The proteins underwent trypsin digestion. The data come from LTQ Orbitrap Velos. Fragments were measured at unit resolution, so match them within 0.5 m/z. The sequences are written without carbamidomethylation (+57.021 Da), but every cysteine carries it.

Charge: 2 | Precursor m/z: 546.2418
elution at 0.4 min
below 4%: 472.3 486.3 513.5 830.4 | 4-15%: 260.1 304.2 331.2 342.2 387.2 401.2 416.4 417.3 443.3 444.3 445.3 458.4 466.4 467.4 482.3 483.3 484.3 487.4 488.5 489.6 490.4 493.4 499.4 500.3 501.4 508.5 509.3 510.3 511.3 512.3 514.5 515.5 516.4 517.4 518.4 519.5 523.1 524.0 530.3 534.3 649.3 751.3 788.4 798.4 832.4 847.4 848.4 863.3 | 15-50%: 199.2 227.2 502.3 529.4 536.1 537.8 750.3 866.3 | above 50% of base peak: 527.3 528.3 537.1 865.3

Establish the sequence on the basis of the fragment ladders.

The precursor at m/z 546.2418, charge 2+, has a neutral mass of 1090.469 Da.

Reading the y ions from the C-terminus, with water plus a proton (19.018) as the start:
y2 304.2: +285.2 = possibly E + R, or V + W
y4 534.3: +230.1 = possibly D + D, or E + T, or M + V
y5 649.3: +115.0 = D
y6 750.3: +101.0 = T
y7 865.3: +115.0 = D
Interval from the last y ion to the full peptide (MH+): 226.2 = possibly E + P, or L/I + L/I

With a proton (1.007) as the starting point, the b ladder from the N-terminus reads:
b2 227.2: +226.2 = possibly E + P, or L/I + L/I
b3 342.2: +115.0 = D
b4 443.3: +101.1 = T
b 788.4: +345.1 = a gap that this step does not resolve
From: last b ion; to: whole peptide (MH+ - H2O); difference: 285.1 = possibly E + R, or V + W

These steps get as far as {226.2}DTD{230.1}{285.2}, leaving the gaps open.

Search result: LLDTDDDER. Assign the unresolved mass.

The gap of 226.2 is LL, calculated 226.168.
The gap of 230.1 is DD, calculated 230.054.
The gap of 285.2 is ER, calculated 285.144.
Total: 1090.478 Da calculated, 1090.469 Da from the precursor.

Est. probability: 99%
Peak labels:
199.2 → a2
227.2 → b2
304.2 → y2
342.2 → b3
401.2 → y3-H2O
443.3 → b4
534.3 → y4
537.1 → p-H2O++
649.3 → y5
750.3 → y6
751.3 → y6 isotope
788.4 → b7
847.4 → y7-H2O
865.3 → y7
866.3 → y7 isotope